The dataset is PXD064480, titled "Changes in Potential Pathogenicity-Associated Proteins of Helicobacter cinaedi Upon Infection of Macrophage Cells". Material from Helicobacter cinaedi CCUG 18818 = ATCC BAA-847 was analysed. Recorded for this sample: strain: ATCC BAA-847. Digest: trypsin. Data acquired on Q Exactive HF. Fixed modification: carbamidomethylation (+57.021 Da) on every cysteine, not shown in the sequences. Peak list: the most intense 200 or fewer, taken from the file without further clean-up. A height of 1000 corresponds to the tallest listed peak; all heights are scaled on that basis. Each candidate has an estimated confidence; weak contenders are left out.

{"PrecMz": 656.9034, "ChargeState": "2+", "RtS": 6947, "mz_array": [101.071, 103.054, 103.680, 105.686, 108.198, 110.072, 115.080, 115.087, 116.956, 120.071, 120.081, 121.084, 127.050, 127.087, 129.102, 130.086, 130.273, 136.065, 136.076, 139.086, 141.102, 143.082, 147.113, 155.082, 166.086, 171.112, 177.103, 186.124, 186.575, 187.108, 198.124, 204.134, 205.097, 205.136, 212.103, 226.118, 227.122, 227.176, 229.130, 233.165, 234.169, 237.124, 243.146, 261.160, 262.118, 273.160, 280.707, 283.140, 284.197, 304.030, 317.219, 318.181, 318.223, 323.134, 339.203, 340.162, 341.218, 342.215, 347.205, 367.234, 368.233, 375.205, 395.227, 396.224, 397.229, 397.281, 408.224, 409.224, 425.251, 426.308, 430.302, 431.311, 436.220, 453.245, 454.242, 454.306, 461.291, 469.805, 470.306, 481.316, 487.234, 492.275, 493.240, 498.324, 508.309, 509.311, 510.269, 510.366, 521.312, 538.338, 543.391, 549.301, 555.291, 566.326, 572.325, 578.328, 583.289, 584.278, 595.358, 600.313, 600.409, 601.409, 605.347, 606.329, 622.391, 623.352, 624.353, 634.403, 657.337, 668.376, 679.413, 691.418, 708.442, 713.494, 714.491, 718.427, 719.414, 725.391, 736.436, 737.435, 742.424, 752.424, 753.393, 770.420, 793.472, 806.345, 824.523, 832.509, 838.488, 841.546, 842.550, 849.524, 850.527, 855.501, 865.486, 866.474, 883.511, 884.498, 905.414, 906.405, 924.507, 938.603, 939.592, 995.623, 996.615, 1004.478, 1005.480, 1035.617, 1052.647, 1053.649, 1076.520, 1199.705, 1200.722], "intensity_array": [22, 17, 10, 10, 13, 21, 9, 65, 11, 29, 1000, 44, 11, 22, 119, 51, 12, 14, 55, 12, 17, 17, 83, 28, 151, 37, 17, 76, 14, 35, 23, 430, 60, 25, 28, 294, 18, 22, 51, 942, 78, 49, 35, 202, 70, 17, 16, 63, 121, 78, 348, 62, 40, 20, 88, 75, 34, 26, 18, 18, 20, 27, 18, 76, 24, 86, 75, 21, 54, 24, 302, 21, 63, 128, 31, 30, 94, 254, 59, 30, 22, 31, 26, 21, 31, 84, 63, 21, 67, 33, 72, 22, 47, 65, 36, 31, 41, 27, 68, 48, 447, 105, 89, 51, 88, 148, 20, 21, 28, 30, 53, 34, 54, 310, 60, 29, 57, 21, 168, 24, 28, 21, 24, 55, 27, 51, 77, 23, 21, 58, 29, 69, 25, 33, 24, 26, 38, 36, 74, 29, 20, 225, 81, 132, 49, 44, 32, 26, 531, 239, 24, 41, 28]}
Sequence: LFGGPQLGIILGK, 99%
Mods: none | Theoretical neutral mass: 1311.7915 Da | Bond coverage: 12 of 12 | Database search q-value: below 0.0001 | From protein: L-seryl-tRNA(Sec) selenium transferase (selA, A0AAI8MKB4) | Species: Helicobacter cinaedi | Order taken from the database: none
Explained peaks:
ion	m/z
y1+	147.113
y2+	204.134
y3+	317.219
y4+	430.302
y5+	543.391
y6+	600.409
y7+	713.494
y8+	841.546
y9+	938.603
y9++	469.805
y10+	995.623
y11+	1052.647
y12+	1199.705
b2+	261.160
b3+	318.181
b4+	375.205
b6+	600.313
b8+	770.420
b9+	883.511
y1-H2O+	129.102
y1-NH3+	130.086
y2-H2O+	186.124
y2-NH3+	187.108
y8-NH3+	824.523
y9-NH3++	461.291
y11-NH3+	1035.617
b2-H2O+	243.146
b5-H2O+	454.242
b6-NH3+	583.289
b8-NH3+	753.393
b9-H2O+	865.486
b9-NH3+	866.474
a2+	233.165
a4+	347.205
a8+	742.424
internal GP-CO	127.087
internal GP	155.082
internal LG	171.112
internal FG-CO	177.103
internal PQ-CO	198.124
internal FG	205.097
internal GGP	212.103
internal PQ	226.118
internal II	227.176
internal FGG	262.118
internal GPQ	283.140
internal LGI	284.197
internal PQL	339.203
internal GGPQ	340.162
internal GPQL	396.224
internal LGII	397.281
internal PQLGI	509.311
internal PQLGII	622.391
Imm-Q	101.071
Imm-F	120.081
Imm-F M+1	121.084
y2+ M+1	205.136
internal PQ M+1	227.122
a2+ M+1	234.169
y3+ M+1	318.223
internal GPQL M+1	397.229
y9++ M+1	470.306
y6+ M+1	601.409
y8+ M+1	842.550
y11+ M+1	1053.649